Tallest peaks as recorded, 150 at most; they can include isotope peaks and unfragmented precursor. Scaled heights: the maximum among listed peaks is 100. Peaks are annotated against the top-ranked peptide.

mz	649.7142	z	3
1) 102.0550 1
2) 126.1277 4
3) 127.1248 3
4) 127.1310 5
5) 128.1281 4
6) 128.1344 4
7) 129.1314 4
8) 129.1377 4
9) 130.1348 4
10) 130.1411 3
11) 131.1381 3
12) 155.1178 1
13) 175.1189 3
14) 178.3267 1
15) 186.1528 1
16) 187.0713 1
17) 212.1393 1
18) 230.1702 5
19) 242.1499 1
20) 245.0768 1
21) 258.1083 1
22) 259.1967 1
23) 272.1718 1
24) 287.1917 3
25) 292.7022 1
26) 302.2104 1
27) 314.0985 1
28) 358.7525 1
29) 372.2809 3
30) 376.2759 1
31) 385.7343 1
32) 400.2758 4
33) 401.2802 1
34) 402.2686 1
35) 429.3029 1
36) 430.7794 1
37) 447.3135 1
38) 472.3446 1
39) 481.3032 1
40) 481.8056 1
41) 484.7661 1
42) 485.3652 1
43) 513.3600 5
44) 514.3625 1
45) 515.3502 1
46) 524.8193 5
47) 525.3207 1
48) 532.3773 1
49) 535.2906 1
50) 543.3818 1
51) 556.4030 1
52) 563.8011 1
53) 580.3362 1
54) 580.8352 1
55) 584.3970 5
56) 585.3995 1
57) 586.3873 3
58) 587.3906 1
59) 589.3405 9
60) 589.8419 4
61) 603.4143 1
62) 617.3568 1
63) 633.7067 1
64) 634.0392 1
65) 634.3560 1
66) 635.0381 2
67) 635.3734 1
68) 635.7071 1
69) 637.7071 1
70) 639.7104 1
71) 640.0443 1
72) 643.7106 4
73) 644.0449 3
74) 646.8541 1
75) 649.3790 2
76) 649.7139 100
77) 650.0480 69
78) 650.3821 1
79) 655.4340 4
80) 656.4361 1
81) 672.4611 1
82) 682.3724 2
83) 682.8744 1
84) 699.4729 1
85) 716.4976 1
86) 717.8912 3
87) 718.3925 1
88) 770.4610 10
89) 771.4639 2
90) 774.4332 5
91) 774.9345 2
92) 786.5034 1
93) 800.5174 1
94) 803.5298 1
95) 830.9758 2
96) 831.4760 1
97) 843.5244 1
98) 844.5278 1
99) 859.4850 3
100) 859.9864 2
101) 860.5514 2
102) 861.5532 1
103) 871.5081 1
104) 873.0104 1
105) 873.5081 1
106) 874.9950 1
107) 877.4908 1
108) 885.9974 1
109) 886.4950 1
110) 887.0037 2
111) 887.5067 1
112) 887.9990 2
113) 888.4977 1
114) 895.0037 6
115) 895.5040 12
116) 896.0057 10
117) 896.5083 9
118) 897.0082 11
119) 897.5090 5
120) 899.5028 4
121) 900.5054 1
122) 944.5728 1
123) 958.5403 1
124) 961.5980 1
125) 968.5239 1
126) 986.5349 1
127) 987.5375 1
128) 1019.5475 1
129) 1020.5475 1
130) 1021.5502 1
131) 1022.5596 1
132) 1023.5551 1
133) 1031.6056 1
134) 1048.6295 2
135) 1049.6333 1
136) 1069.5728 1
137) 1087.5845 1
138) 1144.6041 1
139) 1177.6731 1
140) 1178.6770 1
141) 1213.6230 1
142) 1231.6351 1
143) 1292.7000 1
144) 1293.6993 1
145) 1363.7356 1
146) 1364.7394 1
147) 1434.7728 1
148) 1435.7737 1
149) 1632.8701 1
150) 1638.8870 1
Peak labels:
102.0550: immonium E
126.1277: tag reporter
127.1248: tag reporter
127.1310: tag reporter
128.1281: tag reporter
128.1344: tag reporter
129.1314: tag reporter
129.1377: tag reporter
130.1348: tag reporter
130.1411: tag reporter
131.1381: tag reporter
175.1189: y1
187.0713: int(AD)
230.1702: tag ion
245.0768: int(DE)
258.1083: int(AAD)
259.1967: a1
287.1917: b1
302.2104: y3++
358.7525: y4++
372.2809: a2
400.2758: b2
401.2802: b2 M+1
402.2686: y5++
429.3029: int(AK[TMT6plex])
430.7794: y6++
481.3032: y7++
481.8056: y7++ M+1
485.3652: a3
513.3600: b3
514.3625: y2-H2O
515.3502: y2-NH3
524.8193: y8++
525.3207: y8++ M+1
532.3773: y2
556.4030: a4
580.3362: y9-H2O++
580.8352: y9-H2O++ M+1
584.3970: b4
585.3995: y3-H2O
586.3873: y3-NH3
587.3906: y3-NH3 M+1
589.3405: y9++
589.8419: y9++ M+1
603.4143: y3
643.7106: prec-H2O+++
644.0449: prec-H2O+++ M+1
646.8541: y10++
649.7139: prec+++
650.0480: prec+++ M+1
650.3821: prec+++ M+2
655.4340: b5
656.4361: b5 M+1
682.3724: y11++
682.8744: y11++ M+1
699.4729: y4-NH3
716.4976: y4
717.8912: y12++
718.3925: y12++ M+1
770.4610: b6
771.4639: b6 M+1
774.4332: y13++
774.9345: y13++ M+1
786.5034: y5-NH3
803.5298: y5
830.9758: y14++
831.4760: y14++ M+1
843.5244: y6-NH3
844.5278: y6-NH3 M+1
860.5514: y6
861.5532: y6 M+1
871.5081: a7
887.0037: b14++
887.5067: b14++ M+1
899.5028: b7
900.5054: b7 M+1
944.5728: y7-NH3
958.5403: a8
961.5980: y7
968.5239: b8-H2O
986.5349: b8
987.5375: b8 M+1
1031.6056: y8-NH3
1048.6295: y8
1049.6333: y8 M+1
1069.5728: b9-H2O
1087.5845: b9
1144.6041: b10
1177.6731: y9
1178.6770: y9 M+1
1213.6230: b11-H2O
1231.6351: b11
1292.7000: y10
1293.6993: y10 M+1
1363.7356: y11
1364.7394: y11 M+1
1434.7728: y12
1435.7737: y12 M+1
Peptide matches:
* [TMT6plex]-GILAADESTGSIAK[TMT6plex]R	near certain
Molecular formula: C78[13C]8H149N21[15N]2O27
Calculated mass: 1946.1202 Da
Mass error: +0.3 ppm
Cleavages seen: 14 of 14
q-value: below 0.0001
Measured neutral mass: 1946.121 Da

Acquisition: Organism(s): Mus musculus. The sample: strain: C57BL/6J; material: quadriceps muscle; extract: TiO2 phosphopeptide enrichment (acetyl-lysine flow-through); sex: male; mixed groups: young, aged, aged + Corylin, pooled reference. Digest: trypsin. The peptides were measured on Orbitrap Fusion Lumos.